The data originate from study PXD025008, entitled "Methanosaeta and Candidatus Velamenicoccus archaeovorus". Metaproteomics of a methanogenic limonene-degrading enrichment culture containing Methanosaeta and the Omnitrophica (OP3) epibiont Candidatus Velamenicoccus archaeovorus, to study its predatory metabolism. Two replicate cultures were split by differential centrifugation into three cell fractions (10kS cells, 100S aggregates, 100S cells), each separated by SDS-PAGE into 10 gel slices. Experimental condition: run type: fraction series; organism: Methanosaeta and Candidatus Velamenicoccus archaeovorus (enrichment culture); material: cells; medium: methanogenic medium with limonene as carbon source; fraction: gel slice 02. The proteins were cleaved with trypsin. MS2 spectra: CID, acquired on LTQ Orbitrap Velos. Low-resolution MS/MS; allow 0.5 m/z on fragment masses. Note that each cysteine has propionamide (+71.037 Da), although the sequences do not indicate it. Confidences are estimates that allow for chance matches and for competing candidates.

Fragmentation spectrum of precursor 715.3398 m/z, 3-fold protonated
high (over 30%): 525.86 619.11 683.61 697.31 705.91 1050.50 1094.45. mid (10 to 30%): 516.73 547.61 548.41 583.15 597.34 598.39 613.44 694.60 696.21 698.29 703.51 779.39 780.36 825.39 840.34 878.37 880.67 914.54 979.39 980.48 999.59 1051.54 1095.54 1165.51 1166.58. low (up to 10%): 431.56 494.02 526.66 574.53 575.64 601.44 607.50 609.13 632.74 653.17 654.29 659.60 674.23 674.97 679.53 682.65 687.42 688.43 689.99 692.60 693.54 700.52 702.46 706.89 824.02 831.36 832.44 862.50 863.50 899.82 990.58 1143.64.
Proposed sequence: TDKYGDVTVDPQTM[Oxidation]ETSIK
Posterior probability: 90%
Modified residues: oxidation on M14
Formula: C90H146N22O36S
Calculated monoisotopic mass: 2142.9991 Da
Mass error: -0.7 ppm
Intensity explained: 38%
Neutral mass: 2142.998 Da
Order not fixed by the main ion series: T1-V7, P11-Q12, T13-I18
Fragment matches: 825.39 = y(7) | 1050.50 = y(9) | 525.86 = y(9)++ | 1165.51 = y(10) | 632.74 = y(11)++ | 683.61 = y(12)++ | 779.39 = b(7) | 979.39 = b(9) | 1094.45 = b(10) | 999.59 = b(18)++ | 674.23 = y(12)-H2O++ | 990.58 = b(18)-H2O++ | 780.36 = b(7) 13C | 980.48 = b(9) 13C | 1051.54 = y(9) 13C | 1095.54 = b(10) 13C | 1166.58 = y(10) 13C